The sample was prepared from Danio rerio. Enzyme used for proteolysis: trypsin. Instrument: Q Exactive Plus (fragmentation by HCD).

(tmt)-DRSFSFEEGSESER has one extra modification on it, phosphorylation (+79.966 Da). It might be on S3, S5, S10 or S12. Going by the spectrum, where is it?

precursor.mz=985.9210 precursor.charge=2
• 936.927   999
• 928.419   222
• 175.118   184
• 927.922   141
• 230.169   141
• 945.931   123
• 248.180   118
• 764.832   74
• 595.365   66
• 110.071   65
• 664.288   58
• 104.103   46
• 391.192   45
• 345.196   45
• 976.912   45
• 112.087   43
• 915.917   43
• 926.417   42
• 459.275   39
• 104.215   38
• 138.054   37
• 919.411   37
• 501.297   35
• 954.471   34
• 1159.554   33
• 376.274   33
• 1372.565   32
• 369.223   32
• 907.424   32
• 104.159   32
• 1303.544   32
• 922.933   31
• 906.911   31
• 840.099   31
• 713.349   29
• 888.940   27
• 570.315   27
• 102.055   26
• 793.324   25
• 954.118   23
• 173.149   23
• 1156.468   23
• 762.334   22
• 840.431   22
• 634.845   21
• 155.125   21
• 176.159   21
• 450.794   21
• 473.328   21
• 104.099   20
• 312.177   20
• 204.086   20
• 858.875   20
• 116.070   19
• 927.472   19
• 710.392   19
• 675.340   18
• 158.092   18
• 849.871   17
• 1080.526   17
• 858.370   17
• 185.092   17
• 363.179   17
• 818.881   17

Position of the modification: S3. Written out: (tmt)-DRS(ph)FSFEEGSESER. The fragment evidence, y10 at 1156.468 and y11 at 1303.544, agrees with S3 but not with S5. S3 fits y6 at 664.288, y7 at 793.324 and y11 at 1303.544; the alternative, S10, fails to. Supporting ion data: y3 at 391.192, y6 at 664.288 and y11 at 1303.544. Fit: S3, not S12.

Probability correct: 99%
Marked peaks: 936.927 precursor-H3PO4++; 175.118 y1; 230.169 tag ion; 764.832 y13-H3PO4++; 664.288 y6; 391.192 y3; 345.196 b1; 976.912 precursor-H2O++; 112.087 R-NH3 immonium; 501.297 b2; 1372.565 y12-H3PO4; 1303.544 y11; 570.315 b3-H3PO4; 102.055 E immonium; 793.324 y7; 1156.468 y10; 158.092 y1-NH3; 849.871 b13-H3PO4++; 1080.526 b7-H3PO4